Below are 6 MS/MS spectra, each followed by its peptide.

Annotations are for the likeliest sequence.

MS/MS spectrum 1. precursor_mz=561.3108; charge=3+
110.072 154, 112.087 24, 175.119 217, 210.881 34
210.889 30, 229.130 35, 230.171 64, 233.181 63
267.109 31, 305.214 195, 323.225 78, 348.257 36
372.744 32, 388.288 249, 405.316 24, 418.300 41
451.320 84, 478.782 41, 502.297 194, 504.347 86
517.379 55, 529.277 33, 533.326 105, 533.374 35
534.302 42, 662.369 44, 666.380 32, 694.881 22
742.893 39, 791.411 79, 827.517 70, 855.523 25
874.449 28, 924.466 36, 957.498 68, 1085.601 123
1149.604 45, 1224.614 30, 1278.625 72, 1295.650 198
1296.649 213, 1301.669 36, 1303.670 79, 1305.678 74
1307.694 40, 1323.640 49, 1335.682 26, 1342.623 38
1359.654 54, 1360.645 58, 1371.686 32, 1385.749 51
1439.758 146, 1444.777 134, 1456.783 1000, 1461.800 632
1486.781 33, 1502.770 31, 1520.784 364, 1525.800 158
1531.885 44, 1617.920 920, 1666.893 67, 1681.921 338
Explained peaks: 110.072 [imm(H)] | 112.087 [imm(R-NH3)] | 175.119 [y1] | 305.214 [cleaved tag] | 372.744 [y3++] | 418.300 [b1] | 533.326 [b2] | 662.369 [b3] | 791.411 [b4] | 827.517 [y4-CH4SO] | 874.449 [b5-CH4SO] | 1085.601 [y6-CH4SO] | 1149.604 [y6] | 1681.921 [prec]
Putative peptide: [+304.2071]-LDEEM[+15.9949]HK[+304.2071]R 90%
Chemical formula: C59[13C]14H122N16[15N]4O22S; Monoisotopic mass: 1680.9114 Da; Order not fixed by the main ion series: H6-K7

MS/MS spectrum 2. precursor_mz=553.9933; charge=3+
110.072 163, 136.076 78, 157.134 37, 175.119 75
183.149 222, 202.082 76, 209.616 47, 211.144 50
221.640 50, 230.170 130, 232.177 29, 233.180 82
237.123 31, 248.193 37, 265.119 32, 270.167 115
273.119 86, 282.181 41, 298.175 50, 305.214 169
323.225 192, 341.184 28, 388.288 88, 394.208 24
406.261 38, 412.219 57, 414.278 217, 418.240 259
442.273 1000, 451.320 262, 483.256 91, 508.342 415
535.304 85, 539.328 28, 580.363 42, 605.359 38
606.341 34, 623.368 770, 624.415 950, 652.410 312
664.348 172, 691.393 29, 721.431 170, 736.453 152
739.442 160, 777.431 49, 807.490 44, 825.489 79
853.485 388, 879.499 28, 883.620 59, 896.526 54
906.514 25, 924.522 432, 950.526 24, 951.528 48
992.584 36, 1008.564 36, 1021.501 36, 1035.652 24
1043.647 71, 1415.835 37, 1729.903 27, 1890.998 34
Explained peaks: 110.072 [imm(H)] | 183.149 [internal PI-CO] | 202.082 [internal SN] | 211.144 [internal PI] | 221.640 [b1++] | 270.167 [b2++] | 273.119 [internal SNA] | 298.175 [internal PIS] | 305.214 [cleaved tag] | 412.219 [internal PISN] | 414.278 [a1] | 418.240 [b5-H2O++] | 442.273 [b1] | 451.320 [y1] | 483.256 [internal PISNA] | 508.342 [y2] | 539.328 [b2] | 605.359 [y3-H2O] | 606.341 [y3-NH3] | 623.368 [y3] | 624.415 [a3] | 652.410 [b3] | 721.431 [b4-H2O] | 736.453 [y4] | 739.442 [b4] | 807.490 [y5] | 825.489 [a5] | 853.485 [b5] | 896.526 [a6] | 906.514 [b6-H2O] | 924.522 [b6] | 1008.564 [y7]
Putative peptide: [+304.2071]-HPISNAIDGK[+304.2071] 99%
Chemical formula: C61[13C]14H124N16[15N]4O21; Monoisotopic mass: 1658.9601 Da; Order not fixed by the main ion series: none

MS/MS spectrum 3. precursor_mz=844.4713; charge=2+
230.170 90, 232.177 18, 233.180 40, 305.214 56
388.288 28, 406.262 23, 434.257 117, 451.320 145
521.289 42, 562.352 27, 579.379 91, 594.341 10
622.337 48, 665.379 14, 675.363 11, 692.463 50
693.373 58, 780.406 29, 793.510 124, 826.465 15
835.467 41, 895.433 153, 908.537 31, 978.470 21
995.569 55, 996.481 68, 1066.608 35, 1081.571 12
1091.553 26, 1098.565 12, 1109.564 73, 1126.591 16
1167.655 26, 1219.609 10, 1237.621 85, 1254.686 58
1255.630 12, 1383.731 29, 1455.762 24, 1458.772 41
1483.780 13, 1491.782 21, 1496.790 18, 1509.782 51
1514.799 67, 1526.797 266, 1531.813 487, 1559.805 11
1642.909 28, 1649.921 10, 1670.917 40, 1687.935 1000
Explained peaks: 305.214 [cleaved tag] | 406.262 [a1] | 434.257 [b1] | 451.320 [y1] | 521.289 [b2] | 562.352 [y2-NH3] | 579.379 [y2] | 594.341 [a3] | 622.337 [b3] | 665.379 [a4] | 675.363 [b4-H2O] | 692.463 [y3] | 693.373 [b4] | 780.406 [b5] | 793.510 [y4] | 835.467 [prec-H2O++] | 895.433 [b6] | 908.537 [y5] | 978.470 [b7-H2O] | 995.569 [y6] | 996.481 [b7] | 1066.608 [y7] | 1081.571 [a8] | 1091.553 [b8-H2O] | 1109.564 [b8] | 1167.655 [y8] | 1219.609 [b9-H2O] | 1237.621 [b9] | 1254.686 [y9] | 1687.935 [prec]
Putative peptide: [+304.2071]-ESTASDTLQK[+304.2071] 99%
Chemical formula: C59[13C]14H124N14[15N]4O26; Monoisotopic mass: 1686.9285 Da; Order not fixed by the main ion series: none

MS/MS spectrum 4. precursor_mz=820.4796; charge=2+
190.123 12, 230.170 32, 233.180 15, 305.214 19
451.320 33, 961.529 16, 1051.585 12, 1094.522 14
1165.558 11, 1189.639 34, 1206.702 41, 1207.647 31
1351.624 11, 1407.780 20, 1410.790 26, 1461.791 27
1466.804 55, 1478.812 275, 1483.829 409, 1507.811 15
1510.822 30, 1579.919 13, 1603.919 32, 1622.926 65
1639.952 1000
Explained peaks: 305.214 [cleaved tag] | 451.320 [y1] | 961.529 [b5] | 1189.639 [b7] | 1206.702 [y7] | 1639.952 [prec]
Putative peptide: [+304.2071]-ELREEVEK[+304.2071] 90%
Chemical formula: C59[13C]14H124N14[15N]4O23; Monoisotopic mass: 1638.9438 Da; Order not fixed by the main ion series: L2-E5, V6-E7

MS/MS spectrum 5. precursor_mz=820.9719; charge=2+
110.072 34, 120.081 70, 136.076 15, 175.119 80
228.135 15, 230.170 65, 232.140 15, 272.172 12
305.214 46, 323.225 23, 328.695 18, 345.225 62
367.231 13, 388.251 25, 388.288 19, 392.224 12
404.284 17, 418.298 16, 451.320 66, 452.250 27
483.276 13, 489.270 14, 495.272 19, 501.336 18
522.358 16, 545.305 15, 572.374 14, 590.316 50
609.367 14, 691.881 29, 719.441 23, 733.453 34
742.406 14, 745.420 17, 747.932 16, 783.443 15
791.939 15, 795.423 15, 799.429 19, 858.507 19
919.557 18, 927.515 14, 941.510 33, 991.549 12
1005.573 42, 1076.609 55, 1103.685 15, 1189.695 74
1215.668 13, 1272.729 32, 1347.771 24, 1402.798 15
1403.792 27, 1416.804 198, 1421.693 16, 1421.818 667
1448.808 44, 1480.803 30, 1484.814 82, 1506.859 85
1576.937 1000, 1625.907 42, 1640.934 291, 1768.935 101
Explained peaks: 120.081 [imm(F)] | 175.119 [y1] | 232.140 [y2] | 305.214 [cleaved tag] | 345.225 [y3] | 452.250 [b1] | 501.336 [b2-CH4SO] | 545.305 [y5] | 572.374 [b3-CH4SO] | 719.441 [b4-CH4SO] | 745.420 [y7] | 783.443 [b4] | 858.507 [y8] | 919.557 [b6-CH4SO] | 1005.573 [y9] | 1076.609 [y10] | 1103.685 [b8-CH4SO] | 1189.695 [y11] | 1448.808 [b11-H2O] | 1640.934 [prec]
Putative peptide: [+304.2071]-M[+15.9949]LAFLSLAEIGR 90%
Chemical formula: C68[13C]7H126N16[15N]2O20S; Monoisotopic mass: 1639.9292 Da; Order not fixed by the main ion series: S6-L7, A8-E9

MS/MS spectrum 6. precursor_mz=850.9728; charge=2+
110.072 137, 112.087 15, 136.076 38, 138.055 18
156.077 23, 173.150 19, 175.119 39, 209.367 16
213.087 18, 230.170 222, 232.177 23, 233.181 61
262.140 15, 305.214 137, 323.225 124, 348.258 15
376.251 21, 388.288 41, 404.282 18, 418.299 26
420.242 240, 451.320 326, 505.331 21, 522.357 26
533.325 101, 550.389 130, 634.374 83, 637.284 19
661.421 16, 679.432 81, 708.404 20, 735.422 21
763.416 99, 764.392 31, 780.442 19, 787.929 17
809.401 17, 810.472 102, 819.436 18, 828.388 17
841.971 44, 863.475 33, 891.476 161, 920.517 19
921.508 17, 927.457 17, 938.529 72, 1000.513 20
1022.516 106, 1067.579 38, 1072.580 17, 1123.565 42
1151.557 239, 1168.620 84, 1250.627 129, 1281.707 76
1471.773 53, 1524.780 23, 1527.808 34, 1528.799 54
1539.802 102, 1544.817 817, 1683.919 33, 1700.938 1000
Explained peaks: 305.214 [cleaved tag] | 420.242 [b1] | 451.320 [y1] | 505.331 [a2] | 533.325 [b2] | 550.389 [y2] | 634.374 [b3] | 661.421 [y3-H2O] | 679.432 [y3] | 735.422 [a4] | 763.416 [b4] | 810.472 [y4] | 841.971 [prec-H2O++] | 863.475 [a5] | 891.476 [b5] | 920.517 [y5-H2O] | 921.508 [y5-NH3] | 938.529 [y5] | 1022.516 [b6] | 1067.579 [y6] | 1123.565 [a7] | 1151.557 [b7] | 1168.620 [y7] | 1250.627 [b8] | 1281.707 [y8] | 1700.938 [prec]
Putative peptide: [+304.2071]-DITEQMEVK[+304.2071] 99%
Chemical formula: C61[13C]14H127N13[15N]4O24S; Monoisotopic mass: 1699.9312 Da; Order not fixed by the main ion series: none

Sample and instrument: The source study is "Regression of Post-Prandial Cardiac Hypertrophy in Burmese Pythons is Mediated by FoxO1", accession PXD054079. Derived from Python bivittatus. Protease for the digest: trypsin. The instrument was Q Exactive HF-X. Charge deconvolution was applied to those fragments whose charge was readable.